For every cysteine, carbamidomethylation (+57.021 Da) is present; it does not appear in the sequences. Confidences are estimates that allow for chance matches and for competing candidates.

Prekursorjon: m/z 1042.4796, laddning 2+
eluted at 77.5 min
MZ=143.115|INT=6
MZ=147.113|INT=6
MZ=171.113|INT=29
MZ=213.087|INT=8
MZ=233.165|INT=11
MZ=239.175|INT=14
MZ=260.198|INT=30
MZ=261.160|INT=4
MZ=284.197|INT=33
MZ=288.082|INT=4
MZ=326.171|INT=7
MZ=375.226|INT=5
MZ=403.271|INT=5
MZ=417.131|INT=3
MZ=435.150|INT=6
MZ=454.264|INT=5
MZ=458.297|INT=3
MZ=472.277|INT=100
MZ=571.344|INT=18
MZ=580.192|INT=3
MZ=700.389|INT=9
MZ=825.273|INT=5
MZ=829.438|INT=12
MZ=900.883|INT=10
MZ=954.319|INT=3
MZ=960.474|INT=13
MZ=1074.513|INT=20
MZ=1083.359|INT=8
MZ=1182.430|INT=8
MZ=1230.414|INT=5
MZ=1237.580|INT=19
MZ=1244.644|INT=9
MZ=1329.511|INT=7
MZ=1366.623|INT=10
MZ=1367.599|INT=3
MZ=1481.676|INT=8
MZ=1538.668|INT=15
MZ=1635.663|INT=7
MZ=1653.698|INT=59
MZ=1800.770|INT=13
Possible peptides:
  VALFN[+0.9840]GDEYNMEEVPDLK, probability 99%
Modified residues: deamidation on N5 | Formula: C92H138N20O33S | Error: -0.5 ppm | Bonds covered: 15 of 17
Fragment ions:
MZ=143.115|INT=6 ?
MZ=147.113|INT=6 y1
MZ=171.113|INT=29 b2
MZ=213.087|INT=8 PD internal
MZ=233.165|INT=11 LF-CO internal
MZ=239.175|INT=14 ?
MZ=260.198|INT=30 y2
MZ=261.160|INT=4 LF internal
MZ=284.197|INT=33 b3
MZ=288.082|INT=4 N[+0.9840]GD internal
MZ=326.171|INT=7 EVP internal
MZ=375.226|INT=5 y3
MZ=403.271|INT=5 ?
MZ=417.131|INT=3 ?
MZ=435.150|INT=6 FN[+0.9840]GD internal
MZ=454.264|INT=5 y4-H2O
MZ=458.297|INT=3 ?
MZ=472.277|INT=100 y4
MZ=571.344|INT=18 y5
MZ=580.192|INT=3 ?
MZ=700.389|INT=9 y6
MZ=825.273|INT=5 ?
MZ=829.438|INT=12 y7
MZ=900.883|INT=10 y15^2
MZ=954.319|INT=3 ?
MZ=960.474|INT=13 y8
MZ=1074.513|INT=20 y9
MZ=1083.359|INT=8 ?
MZ=1182.430|INT=8 ?
MZ=1230.414|INT=5 ?
MZ=1237.580|INT=19 y10
MZ=1244.644|INT=9 ?
MZ=1329.511|INT=7 ?
MZ=1366.623|INT=10 y11
MZ=1367.599|INT=3 ?
MZ=1481.676|INT=8 ?
MZ=1538.668|INT=15 y13
MZ=1635.663|INT=7 ?
MZ=1653.698|INT=59 y14
MZ=1800.770|INT=13 y15

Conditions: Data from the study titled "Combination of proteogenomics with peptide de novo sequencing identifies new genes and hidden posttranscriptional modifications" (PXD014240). The sample was prepared from Sordaria macrospora. The sample: strain: R19027 (wild type); genotype: wild type; genome: PRJNA391581; material: mycelium; time: 7 days; medium: BMM liquid medium; method: trypsin digestion, pH 8. Digested with trypsin.